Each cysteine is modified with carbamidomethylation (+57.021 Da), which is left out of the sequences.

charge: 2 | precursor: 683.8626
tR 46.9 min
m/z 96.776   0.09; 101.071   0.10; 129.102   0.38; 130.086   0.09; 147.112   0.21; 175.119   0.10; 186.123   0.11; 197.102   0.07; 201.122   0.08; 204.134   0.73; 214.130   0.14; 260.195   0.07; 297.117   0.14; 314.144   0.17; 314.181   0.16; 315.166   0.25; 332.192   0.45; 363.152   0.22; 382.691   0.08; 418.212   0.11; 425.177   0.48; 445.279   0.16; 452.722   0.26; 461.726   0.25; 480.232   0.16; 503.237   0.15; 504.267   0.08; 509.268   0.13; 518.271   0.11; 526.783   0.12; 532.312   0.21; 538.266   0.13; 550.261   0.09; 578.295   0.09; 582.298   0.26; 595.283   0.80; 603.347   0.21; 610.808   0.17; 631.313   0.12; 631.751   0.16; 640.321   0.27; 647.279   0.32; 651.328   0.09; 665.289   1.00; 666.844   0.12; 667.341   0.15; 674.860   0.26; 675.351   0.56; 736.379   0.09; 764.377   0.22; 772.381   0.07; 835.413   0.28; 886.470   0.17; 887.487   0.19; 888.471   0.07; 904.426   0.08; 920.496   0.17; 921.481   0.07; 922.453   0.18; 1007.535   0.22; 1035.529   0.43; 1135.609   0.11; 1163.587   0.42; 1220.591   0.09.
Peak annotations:
147.112	y1
204.134	y2
332.192	y3
445.279	y4
532.312	y5
603.347	y6
887.487	y9
214.130	b2
480.232	b4
764.377	b7
382.691	b7^2
835.413	b8
418.212	b8^2
922.453	b9
461.726	b9^2
1035.529	b10
518.271	b10^2
1163.587	b11
582.298	b11^2
610.808	b12^2
129.102	y1-H2O
130.086	y1-NH3
186.123	y2-H2O
314.181	y3-H2O
315.166	y3-NH3
197.102	b2-NH3
904.426	b9-H2O
452.722	b9-H2O^2
509.268	b10-H2O^2
736.379	a7
1007.535	a10
674.860	precursor-H2O^2
675.351	precursor-NH3^2
201.122	internal SL
101.071	Q immonium
Best hit: GRHEGQVASLQGK
Estimated confidence: 99%
Modified residues: none
Chemical formula: C56H95N21O19
Theoretical neutral mass: 1365.7113 Da
Error: -0.5 ppm
Bond coverage: 8 of 12
Precursor neutral mass: 1365.711 Da

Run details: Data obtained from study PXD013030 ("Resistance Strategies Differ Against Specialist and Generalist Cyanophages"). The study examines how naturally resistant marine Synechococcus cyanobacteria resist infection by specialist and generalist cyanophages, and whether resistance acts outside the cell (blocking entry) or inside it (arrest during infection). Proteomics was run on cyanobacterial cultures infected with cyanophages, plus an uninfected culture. Proteolysis: trypsin. Recorded with HCD fragmentation (instrument: Q Exactive).